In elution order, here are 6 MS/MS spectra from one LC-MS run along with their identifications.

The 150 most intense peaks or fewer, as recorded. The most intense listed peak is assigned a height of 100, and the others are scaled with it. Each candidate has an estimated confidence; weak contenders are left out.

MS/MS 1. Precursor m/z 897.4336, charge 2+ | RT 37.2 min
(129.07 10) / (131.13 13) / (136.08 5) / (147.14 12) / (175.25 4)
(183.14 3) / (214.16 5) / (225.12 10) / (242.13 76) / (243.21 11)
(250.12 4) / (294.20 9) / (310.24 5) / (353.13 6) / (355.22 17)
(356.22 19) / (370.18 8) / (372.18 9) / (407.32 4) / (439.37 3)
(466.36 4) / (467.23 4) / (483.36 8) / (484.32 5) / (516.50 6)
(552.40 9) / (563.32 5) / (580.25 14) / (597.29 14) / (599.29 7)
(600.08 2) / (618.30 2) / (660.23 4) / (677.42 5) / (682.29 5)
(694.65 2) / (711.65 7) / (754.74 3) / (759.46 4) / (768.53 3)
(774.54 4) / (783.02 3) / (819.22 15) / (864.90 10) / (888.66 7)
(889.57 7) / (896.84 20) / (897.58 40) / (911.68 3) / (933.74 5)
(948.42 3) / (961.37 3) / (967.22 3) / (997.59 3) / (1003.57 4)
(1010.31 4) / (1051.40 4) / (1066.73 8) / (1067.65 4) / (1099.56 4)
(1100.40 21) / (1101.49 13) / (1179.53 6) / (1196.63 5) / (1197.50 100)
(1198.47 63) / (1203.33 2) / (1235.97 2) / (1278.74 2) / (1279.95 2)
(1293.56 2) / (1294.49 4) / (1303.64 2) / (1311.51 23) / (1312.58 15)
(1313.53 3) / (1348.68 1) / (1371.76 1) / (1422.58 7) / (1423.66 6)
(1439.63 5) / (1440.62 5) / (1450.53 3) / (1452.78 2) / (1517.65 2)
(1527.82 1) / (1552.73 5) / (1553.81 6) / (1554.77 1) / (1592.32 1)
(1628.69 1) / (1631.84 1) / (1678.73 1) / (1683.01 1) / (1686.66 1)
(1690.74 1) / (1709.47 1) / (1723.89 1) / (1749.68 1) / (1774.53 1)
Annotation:
ion	m/z
y1+	147.14
y2+	250.12
y8+	682.29
y9+	819.22
y12+	1100.40
y13+	1197.50
y13++	599.29
y14+	1311.51
y16+	1552.73
b2+	242.13
b3+	355.22
b4+	483.36
b5+	597.29
y1-H2O+	129.07
y13-H2O+	1179.53
y14-H2O+	1293.56
y14-NH3+	1294.49
y15-NH3+	1422.58
b2-NH3+	225.12
b4-NH3+	466.36
b5-NH3+	580.25
b6-NH3+	677.42
a2+	214.16
y12+ iso1	1101.49
y13+ iso1	1198.47
y14+ iso1	1312.58
y15-NH3+ iso1	1423.66
First choice: LQLQNPPAIHGSGSGSCQ (good)

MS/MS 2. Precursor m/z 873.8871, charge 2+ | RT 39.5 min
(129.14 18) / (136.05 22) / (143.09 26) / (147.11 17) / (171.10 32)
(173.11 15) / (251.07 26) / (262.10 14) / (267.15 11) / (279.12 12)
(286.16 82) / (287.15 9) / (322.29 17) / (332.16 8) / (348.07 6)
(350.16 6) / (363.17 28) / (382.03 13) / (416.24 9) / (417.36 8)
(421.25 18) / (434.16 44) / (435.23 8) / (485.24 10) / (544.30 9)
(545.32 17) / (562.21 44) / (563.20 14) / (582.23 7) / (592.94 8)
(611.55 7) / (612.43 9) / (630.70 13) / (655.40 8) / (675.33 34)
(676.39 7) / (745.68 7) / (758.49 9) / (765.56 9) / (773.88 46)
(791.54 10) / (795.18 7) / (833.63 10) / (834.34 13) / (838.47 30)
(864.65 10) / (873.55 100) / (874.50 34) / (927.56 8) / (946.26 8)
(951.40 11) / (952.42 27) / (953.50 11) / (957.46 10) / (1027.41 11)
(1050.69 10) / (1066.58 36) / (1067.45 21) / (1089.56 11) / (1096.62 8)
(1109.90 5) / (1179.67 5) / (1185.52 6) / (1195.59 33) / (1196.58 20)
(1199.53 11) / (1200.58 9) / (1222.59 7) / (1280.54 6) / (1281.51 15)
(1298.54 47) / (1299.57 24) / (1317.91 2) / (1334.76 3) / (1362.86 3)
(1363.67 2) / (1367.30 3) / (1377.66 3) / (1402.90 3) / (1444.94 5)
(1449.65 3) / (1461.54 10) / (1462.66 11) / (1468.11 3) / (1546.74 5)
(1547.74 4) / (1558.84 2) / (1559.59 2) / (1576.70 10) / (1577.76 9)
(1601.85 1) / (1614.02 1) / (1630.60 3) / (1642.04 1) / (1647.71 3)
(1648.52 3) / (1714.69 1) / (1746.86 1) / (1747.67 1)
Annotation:
ion	m/z
y1+	147.11
y2+	262.10
y3+	363.17
y4+	434.16
y5+	562.21
y6+	675.33
y7+	838.47
y8+	952.42
y9+	1066.58
y10+	1195.59
y11+	1298.54
y12+	1461.54
y13+	1576.70
y14+	1647.71
b2+	171.10
b3+	286.16
b7+	795.18
b10+	1185.52
y1-H2O+	129.14
y4-H2O+	416.24
y5-H2O+	544.30
y5-NH3+	545.32
y11-H2O+	1280.54
y11-NH3+	1281.51
y14-NH3+	1630.60
a2+	143.09
a4+	421.25
imm(Y)	136.05
y4+ iso1	435.23
y5+ iso1	563.20
y6+ iso1	676.39
y8+ iso1	953.50
y9+ iso1	1067.45
y10+ iso1	1196.58
y11+ iso1	1299.57
y12+ iso1	1462.66
y13+ iso1	1577.76
y14+ iso1	1648.52
First choice: VADYCENNYIQATDK (good)

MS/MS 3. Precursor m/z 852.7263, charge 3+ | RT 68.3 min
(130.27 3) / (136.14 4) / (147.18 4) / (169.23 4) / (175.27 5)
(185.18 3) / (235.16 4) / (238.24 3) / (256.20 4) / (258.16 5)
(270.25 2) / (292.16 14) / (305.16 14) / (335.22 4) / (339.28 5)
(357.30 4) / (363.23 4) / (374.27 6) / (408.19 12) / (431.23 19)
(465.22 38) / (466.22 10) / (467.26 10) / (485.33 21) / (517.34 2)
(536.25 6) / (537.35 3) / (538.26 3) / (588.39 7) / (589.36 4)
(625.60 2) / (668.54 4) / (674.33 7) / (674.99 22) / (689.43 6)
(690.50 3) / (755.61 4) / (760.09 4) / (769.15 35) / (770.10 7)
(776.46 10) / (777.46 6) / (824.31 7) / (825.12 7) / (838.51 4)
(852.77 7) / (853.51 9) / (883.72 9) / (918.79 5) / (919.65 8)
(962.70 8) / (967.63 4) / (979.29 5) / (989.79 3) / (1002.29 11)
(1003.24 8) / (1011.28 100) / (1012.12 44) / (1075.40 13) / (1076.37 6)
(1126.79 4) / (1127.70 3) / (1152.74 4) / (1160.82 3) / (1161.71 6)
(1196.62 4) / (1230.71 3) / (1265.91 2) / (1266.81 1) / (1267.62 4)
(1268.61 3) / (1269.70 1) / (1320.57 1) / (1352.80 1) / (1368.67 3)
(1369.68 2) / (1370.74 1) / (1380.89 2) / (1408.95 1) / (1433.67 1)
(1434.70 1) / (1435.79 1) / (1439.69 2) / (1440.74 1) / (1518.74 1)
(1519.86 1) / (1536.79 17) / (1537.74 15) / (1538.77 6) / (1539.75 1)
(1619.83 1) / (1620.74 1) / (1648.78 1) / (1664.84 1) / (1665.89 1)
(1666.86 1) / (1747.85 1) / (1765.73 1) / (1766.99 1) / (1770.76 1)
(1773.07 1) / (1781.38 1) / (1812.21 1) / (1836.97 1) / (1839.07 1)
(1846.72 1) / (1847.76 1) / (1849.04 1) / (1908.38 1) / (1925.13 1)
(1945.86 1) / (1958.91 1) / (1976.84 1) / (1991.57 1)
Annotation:
ion	m/z
y1+	175.27
y4+	517.34
y5+	588.39
y7+	838.51
y10+	1196.62
y11+	1267.62
y12+	1368.67
y13+	1439.69
y14+	1536.79
y14++	769.15
y16++	883.72
y17+	1836.97
y18++	962.70
y19++	1011.28
y21++	1075.40
y22++	1126.79
b2+	305.16
b3+	408.19
b4+	465.22
b5+	536.25
y2-H2O+	256.20
y14-H2O++	760.09
y19-H2O++ or b10-H2O+	1002.29
b4+ iso1	466.22
y11+ iso1	1268.61
y12+ iso1	1369.68
y13+ iso1	1440.74
y14+ iso1	1537.74
First choice: [+42.0106]-MMCGAPSATQPATAETQHIADQVR (good)

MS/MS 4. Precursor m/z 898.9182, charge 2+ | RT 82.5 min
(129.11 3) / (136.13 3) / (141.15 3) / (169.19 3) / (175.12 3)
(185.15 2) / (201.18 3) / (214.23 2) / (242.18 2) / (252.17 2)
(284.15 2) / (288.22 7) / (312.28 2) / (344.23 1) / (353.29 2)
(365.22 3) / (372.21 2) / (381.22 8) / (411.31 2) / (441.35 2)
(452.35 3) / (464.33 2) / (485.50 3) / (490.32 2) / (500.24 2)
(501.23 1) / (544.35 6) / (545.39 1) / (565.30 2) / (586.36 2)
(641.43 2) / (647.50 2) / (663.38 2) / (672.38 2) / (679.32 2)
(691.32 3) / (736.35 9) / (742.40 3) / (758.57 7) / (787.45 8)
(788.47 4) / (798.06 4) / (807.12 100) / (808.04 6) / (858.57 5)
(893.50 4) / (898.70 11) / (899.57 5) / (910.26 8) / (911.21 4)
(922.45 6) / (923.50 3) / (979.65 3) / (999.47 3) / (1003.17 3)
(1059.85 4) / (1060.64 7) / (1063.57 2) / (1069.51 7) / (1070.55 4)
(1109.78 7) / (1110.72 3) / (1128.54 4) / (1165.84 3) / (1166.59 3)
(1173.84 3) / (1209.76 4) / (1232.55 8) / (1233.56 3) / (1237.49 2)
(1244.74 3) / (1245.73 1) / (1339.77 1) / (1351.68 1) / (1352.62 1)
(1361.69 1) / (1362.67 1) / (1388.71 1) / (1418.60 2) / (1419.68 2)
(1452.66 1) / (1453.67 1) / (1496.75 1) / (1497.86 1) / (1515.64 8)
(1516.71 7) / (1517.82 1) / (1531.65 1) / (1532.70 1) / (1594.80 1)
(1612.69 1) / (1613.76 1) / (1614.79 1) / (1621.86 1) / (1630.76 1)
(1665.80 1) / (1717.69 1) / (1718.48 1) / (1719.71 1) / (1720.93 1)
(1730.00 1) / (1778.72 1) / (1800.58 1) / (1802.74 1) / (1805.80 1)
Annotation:
ion	m/z
y1+	175.12
y3+	365.22
y6+	679.32
y7+	736.35
y9+	922.45
y10+	1069.51
y11+	1232.55
y14+	1515.64
y14++	758.57
y15++	807.12
b2+	185.15
b6+	565.30
imm(Y)	136.13
y9+ iso1	923.50
y10+ iso1	1070.55
y11+ iso1	1233.56
y14+ iso1	1516.71
First choice: [+42.0106]-AAPPGEYFSVGSQVSCR (good)

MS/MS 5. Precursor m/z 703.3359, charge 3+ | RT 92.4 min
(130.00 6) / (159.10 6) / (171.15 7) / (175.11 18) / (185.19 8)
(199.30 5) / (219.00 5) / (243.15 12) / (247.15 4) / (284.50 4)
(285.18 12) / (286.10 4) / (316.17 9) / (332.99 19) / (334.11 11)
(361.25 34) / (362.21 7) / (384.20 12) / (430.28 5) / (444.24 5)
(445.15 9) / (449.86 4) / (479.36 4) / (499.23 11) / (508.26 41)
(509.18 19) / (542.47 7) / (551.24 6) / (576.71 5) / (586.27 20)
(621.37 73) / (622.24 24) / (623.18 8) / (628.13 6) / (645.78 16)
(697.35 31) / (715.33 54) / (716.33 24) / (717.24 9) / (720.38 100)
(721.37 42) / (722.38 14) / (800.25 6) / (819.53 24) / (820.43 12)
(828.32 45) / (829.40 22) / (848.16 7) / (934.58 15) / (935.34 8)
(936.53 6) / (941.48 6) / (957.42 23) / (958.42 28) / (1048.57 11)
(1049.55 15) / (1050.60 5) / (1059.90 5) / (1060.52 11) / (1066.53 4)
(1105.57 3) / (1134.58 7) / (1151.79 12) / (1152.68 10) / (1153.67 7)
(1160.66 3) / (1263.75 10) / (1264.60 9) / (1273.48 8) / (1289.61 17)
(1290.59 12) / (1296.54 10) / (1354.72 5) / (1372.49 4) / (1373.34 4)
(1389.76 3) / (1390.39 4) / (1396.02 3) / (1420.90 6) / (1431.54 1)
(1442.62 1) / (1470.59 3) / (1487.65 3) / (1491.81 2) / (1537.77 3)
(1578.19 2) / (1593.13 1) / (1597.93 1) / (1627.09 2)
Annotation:
ion	m/z
y1+	175.11
y2+	361.25
y3+	508.26
y4+	621.37
y5+	720.38
y6+	819.53
y7+	934.58
y8+	1048.57
b2+	285.18
b3+	384.20
b4+	499.23
b5+	586.27
b6+	715.33
b7+	828.32
b8+	957.42
b8++	479.36
b9+	1060.52
b11+	1289.61
b13+	1487.65
y9-NH3+	1134.58
b16-H2O++	958.42
imm(W)	159.10
y2+ iso1	362.21
y3+ iso1	509.18
y4+ iso1	622.24
b6+ iso1	716.33
y5+ iso1	721.37
y6+ iso1	820.43
b7+ iso1	829.40
b11+ iso1	1290.59
First choice: HFVDSELECNDVVLFWR (good)

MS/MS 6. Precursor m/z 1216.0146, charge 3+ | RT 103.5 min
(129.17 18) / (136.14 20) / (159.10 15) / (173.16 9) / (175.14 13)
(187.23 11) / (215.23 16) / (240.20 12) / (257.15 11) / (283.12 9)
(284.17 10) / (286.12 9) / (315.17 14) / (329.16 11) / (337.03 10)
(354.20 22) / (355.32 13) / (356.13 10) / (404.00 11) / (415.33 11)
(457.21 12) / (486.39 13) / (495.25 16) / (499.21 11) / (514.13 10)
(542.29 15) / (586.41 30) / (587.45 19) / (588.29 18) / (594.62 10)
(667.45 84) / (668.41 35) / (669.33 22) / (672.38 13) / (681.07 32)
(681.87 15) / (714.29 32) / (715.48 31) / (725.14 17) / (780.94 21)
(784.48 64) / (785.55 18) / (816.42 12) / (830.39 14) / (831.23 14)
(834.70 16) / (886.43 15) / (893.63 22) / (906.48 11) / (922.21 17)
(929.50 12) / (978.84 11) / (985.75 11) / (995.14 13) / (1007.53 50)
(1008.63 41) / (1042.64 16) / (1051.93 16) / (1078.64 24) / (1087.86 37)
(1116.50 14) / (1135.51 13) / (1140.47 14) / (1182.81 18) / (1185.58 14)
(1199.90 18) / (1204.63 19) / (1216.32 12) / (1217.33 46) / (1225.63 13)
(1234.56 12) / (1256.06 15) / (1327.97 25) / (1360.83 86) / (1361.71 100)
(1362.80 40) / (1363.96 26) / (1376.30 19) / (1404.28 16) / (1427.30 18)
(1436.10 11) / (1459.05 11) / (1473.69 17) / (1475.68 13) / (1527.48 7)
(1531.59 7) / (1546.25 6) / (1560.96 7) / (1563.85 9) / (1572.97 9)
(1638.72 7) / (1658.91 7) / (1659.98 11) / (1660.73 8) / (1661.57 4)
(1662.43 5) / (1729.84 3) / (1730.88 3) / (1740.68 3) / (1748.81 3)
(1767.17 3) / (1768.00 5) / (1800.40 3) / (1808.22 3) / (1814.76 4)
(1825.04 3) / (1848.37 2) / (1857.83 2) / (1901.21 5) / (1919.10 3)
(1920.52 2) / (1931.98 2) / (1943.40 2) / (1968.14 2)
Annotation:
ion	m/z
y5++	257.15
y7+	667.45
y11+	1007.53
y12+	1078.64
y15+	1360.83
y15++	681.07
y16+	1473.69
y19+	1658.91
y21++	922.21
b2+	215.23
b5+	514.13
b16+	1560.96
b16++	780.94
b17+	1659.98
b23++	1051.93
y1-H2O+	129.17
y21-H2O+	1825.04
b23-H2O++	1042.64
a2+	187.23
b17++ or y19++	830.39
y7+ iso1	668.41
First choice: TIEGLRGPPPSGIATLVSGIAGGAIPGQAPGSVPGPGLVK (good)
Calculated mass: 3645.0254 Da
Precursor mass error: -0.9 ppm
Share of listed intensity explained: 27%
Cleavages seen: 13 of 39

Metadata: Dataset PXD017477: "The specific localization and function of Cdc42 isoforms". The specimen is from Homo sapiens. Sample details: strain: HEK; material: cell lysate; extract: GFP-Trap immunoprecipitation, on-bead trypsin/LysC digest; time: 2 days after transfection. The protein sample was treated with trypsin for digestion. The instrument was Orbitrap Fusion, and the fragmentation method was HCD. Fragment masses are of low resolution, good to about 0.5 m/z.